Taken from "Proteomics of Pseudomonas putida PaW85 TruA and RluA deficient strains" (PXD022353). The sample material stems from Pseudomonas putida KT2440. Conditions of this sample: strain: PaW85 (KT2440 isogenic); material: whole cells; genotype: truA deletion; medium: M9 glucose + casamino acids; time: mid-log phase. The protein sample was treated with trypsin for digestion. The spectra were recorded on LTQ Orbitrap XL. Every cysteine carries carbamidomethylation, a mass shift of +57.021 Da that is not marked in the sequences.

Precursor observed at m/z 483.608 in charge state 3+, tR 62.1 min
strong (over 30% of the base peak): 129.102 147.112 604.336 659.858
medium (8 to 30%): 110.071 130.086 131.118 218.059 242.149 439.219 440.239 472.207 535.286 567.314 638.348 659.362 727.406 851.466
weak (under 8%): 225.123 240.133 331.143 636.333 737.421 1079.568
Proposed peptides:
  IQKDINVAKYEK	secure
Mods: none; Molecular formula: C65H109N17O20; Explained intensity: 72%; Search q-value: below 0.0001; Protein match: Probable efflux pump outer membrane protein TtgC (ttgC, Q88N32); Protein positions: 365-376; Organism: Pseudomonas putida
Annotated peaks:
129.102  y(1)-H2O
130.086  y(1)-NH3
147.112  y(1)
225.123  b(2)-NH3
242.149  b(2)
439.219  y(3)
567.314  y(4)
604.336  y(10) 2+
638.348  y(5)
659.362  y(11)-H2O 2+
659.858  y(11)-NH3 2+
737.421  y(6)
851.466  y(7)
1079.568  y(9)